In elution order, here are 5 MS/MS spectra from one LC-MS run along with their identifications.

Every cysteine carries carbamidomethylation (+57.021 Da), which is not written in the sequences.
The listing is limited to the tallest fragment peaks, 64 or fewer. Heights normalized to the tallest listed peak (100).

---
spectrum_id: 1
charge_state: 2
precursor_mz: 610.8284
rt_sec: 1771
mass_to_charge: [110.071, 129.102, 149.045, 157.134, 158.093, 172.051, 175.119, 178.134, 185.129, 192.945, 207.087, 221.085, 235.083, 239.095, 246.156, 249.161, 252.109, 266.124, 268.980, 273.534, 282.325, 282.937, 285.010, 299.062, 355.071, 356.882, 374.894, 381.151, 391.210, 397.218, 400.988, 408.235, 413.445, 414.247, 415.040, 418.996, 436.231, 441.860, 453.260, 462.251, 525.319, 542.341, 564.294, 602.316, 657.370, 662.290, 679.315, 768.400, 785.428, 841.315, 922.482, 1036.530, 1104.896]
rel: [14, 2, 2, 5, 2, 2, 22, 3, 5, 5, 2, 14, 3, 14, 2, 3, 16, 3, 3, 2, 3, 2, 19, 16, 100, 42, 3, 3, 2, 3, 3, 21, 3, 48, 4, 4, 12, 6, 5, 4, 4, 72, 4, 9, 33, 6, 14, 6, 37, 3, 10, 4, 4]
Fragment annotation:
- imm. H, 110.07
- a2, 157.13
- y1-NH3, 158.09
- y1, 175.12
- b2, 185.13
- y2, 246.16
- int NH, 252.11
- int HQ, 266.12
- int HQD, 381.15
- y4-NH3, 397.22
- a4, 408.24
- y4, 414.25
- b4, 436.23
- y5-NH3, 525.32
- y5, 542.34
- b5, 564.29
- prec-NH3++, 602.32
- y6, 657.37
- b6-NH3, 662.29
- b6, 679.32
- y7-NH3, 768.40
- y7, 785.43
- y8, 922.48
- y9, 1036.53
Sequences that fit: {"LANHQDKPAAR": 0.99}
Error: +0.1 ppm
Explained intensity: 56%
Measured neutral mass: 1219.642 Da

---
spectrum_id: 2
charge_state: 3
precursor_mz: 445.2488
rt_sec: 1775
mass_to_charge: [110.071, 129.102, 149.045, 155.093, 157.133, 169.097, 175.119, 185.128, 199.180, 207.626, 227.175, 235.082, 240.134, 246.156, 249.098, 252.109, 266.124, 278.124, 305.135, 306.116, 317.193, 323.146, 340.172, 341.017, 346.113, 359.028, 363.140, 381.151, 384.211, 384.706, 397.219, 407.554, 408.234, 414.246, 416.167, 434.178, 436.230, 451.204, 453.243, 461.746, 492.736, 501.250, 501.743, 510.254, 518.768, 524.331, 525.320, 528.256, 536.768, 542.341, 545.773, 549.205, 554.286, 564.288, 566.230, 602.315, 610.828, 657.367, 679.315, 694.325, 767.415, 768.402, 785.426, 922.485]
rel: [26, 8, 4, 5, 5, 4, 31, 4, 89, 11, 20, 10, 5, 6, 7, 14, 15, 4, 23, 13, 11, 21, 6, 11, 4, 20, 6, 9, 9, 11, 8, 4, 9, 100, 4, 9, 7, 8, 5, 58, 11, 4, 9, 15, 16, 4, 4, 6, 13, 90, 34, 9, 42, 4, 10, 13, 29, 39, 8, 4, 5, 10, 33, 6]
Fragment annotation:
- imm. H, 110.07
- int LA-CO, 157.13
- int PA, 169.10
- y1, 175.12
- int LA, 185.13
- a2, 199.18
- y4++, 207.63
- b2, 227.18
- int PAA, 240.13
- y2, 246.16
- int NH, 252.11
- int HQ, 266.12
- y3, 317.19
- int ANH, 323.15
- int HQD, 381.15
- y7-H2O++, 384.21
- y7-NH3++, 384.71
- y4-NH3, 397.22
- y11+++, 407.55
- y4, 414.25
- int LANH, 436.23
- int ANHQ, 451.20
- y8++, 461.75
- y9-NH3++, 510.25
- y9++, 518.77
- y5, 542.34
- y10-NH3++, 545.77
- y10++, 554.29
- y11-NH3++, 602.32
- y11++, 610.83
- y6, 657.37
- y7-H2O, 767.42
- y7-NH3, 768.40
- y7, 785.43
- y8, 922.49
Sequences that fit: {"ILANHQDKPAAR": 0.99}
Error: -1.2 ppm
Explained intensity: 77%
Measured neutral mass: 1332.725 Da

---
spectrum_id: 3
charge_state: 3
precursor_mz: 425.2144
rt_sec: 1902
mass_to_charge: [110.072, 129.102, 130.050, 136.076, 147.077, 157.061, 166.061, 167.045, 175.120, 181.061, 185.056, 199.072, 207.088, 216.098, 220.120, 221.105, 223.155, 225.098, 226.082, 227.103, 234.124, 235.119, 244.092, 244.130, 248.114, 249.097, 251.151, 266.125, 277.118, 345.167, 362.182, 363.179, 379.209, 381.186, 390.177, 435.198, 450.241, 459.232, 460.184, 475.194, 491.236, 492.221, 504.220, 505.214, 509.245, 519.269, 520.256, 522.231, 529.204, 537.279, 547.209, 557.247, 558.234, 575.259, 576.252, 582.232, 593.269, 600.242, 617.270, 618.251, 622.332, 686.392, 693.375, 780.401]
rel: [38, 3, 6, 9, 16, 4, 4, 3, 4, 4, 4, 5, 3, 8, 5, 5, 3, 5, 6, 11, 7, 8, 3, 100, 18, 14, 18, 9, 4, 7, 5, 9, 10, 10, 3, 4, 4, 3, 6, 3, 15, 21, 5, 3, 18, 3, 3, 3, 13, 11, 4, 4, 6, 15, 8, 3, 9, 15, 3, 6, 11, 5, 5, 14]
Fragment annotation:
- imm. H, 110.07
- y1-NH3, 130.05
- y1, 147.08
- int HS-H2O, 207.09
- a2, 216.10
- int LH-CO, 223.16
- int HS, 225.10
- b2-H2O, 226.08
- y2-NH3, 227.10
- int HP, 235.12
- b2, 244.09
- y2, 244.13
- int LH, 251.15
- int QH, 266.13
- y3-H2O, 363.18
- int LQH, 379.21
- y3, 381.19
- y8++, 459.23
- y4-H2O, 491.24
- y4-NH3, 492.22
- y4, 509.25
- y5, 622.33
- y6, 693.38
- y7, 780.40
Sequences that fit: {"NELHSALQHPQ": 0.99}
Error: +0.2 ppm
Explained intensity: 59%
Measured neutral mass: 1272.621 Da

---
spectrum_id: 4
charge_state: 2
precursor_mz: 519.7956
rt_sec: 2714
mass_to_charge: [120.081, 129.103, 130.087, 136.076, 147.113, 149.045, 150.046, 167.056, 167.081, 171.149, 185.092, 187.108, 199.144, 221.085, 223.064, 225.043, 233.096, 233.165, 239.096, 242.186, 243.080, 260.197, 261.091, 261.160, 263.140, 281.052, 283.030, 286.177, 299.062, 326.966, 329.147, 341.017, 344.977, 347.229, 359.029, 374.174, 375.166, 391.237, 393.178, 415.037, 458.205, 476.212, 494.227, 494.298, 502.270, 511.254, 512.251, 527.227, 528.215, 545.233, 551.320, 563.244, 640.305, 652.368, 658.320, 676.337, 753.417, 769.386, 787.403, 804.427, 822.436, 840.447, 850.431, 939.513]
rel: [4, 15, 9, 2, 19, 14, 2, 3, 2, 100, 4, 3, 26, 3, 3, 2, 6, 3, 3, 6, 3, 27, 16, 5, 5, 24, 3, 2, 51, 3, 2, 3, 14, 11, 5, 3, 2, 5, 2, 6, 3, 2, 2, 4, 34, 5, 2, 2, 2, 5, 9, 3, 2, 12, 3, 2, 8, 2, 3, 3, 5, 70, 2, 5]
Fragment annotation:
- imm. F, 120.08
- y1-H2O, 129.10
- y1-NH3, 130.09
- y1, 147.11
- a2, 171.15
- int VS, 187.11
- b2, 199.14
- y2-H2O, 242.19
- y2, 260.20
- b3, 286.18
- y3, 347.23
- int TGFS, 393.18
- y4, 494.30
- y5, 551.32
- y6, 652.37
- y7, 753.42
- y8-H2O, 822.44
- y8, 840.45
- y9, 939.51
Sequences that fit: {"VVSTTGFSIK": 0.99}
Error: +0.9 ppm
Explained intensity: 55%
Measured neutral mass: 1037.577 Da

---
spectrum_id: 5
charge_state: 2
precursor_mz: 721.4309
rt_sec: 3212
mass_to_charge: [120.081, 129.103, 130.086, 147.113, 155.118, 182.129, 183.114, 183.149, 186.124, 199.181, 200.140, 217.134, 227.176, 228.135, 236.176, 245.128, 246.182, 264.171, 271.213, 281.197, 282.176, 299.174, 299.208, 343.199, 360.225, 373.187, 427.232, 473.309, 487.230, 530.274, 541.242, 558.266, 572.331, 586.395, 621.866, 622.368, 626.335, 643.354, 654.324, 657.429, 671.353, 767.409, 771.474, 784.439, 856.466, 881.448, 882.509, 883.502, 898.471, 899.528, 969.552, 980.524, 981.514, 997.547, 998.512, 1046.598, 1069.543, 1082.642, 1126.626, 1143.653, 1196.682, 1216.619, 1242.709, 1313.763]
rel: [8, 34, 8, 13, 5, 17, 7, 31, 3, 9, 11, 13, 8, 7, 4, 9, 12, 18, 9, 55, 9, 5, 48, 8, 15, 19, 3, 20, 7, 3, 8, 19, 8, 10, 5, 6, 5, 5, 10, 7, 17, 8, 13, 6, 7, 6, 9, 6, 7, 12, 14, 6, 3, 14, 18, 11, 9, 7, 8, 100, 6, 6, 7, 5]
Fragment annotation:
- imm. F, 120.08
- y1-H2O, 129.10
- y1-NH3, 130.09
- y1, 147.11
- b2-H2O, 182.13
- b2-NH3, 183.11
- int IL-CO, 199.18
- b2, 200.14
- int PF-CO, 217.13
- int IL, 227.18
- int LN, 228.14
- int PF, 245.13
- y2, 246.18
- a3, 271.21
- b3-H2O, 281.20
- int NAI, 299.17
- b3, 299.21
- y3-NH3, 343.20
- y3, 360.23
- int PFQ, 373.19
- int QNAI, 427.23
- y4, 473.31
- int PFQN, 487.23
- int PFQNA, 558.27
- y10++, 572.33
- y5, 586.40
- y11++, 621.87
- y11++ M+1, 622.37
- y6, 657.43
- int PFQNAI, 671.35
- y7, 771.47
- b8, 856.47
- y8-NH3, 882.51
- y8, 899.53
- b9, 969.55
- y9, 1046.60
- b10, 1082.64
- y10-NH3, 1126.63
- y10, 1143.65
- b11, 1196.68
- y12, 1313.76
Sequences that fit: {"KAVPFQNAILNVK": 0.99}
Error: +1.4 ppm
Explained intensity: 75%
Measured neutral mass: 1440.847 Da

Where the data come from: The sample comes from Homo sapiens. The fragmentation method was HCD.